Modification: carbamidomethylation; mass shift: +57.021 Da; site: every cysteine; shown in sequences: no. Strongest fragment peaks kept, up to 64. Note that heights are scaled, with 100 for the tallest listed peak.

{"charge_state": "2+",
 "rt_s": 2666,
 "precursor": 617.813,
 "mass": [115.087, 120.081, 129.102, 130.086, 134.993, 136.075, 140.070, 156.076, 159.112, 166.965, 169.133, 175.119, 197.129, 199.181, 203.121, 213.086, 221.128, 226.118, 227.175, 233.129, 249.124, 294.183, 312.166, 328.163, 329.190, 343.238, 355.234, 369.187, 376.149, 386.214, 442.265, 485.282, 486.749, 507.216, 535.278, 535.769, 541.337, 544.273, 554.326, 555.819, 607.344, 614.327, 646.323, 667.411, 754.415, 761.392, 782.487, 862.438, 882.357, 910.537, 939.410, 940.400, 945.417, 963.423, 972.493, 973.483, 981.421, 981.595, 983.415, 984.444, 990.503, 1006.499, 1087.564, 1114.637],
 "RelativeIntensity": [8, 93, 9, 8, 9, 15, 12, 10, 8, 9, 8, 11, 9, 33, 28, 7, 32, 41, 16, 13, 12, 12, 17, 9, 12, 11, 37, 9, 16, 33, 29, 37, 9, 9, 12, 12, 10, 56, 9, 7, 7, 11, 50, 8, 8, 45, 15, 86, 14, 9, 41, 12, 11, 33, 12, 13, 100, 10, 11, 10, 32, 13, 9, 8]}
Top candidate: FPQTFEVGPGR
Match probability: 0.99
Chemical formula: C57H83N15O16; Explained intensity: 39%; Bonds covered: 9 of 10; Species: Homo sapiens
Identified fragments: 120.081 immonium F, 175.119 y1, 312.166 y3-NH3, 329.190 y3, 369.187 y4-NH3, 386.214 y4, 485.282 y5, 486.749 y9-H2O^2, 535.278 y10-H2O^2, 535.769 y10-NH3^2, 544.273 y10^2, 614.327 y6, 761.392 y7, 862.438 y8, 972.493 y9-H2O, 973.483 y9-NH3, 990.503 y9, 1087.564 y10

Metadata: This one is from Homo sapiens. The spectra were recorded with HCD fragmentation.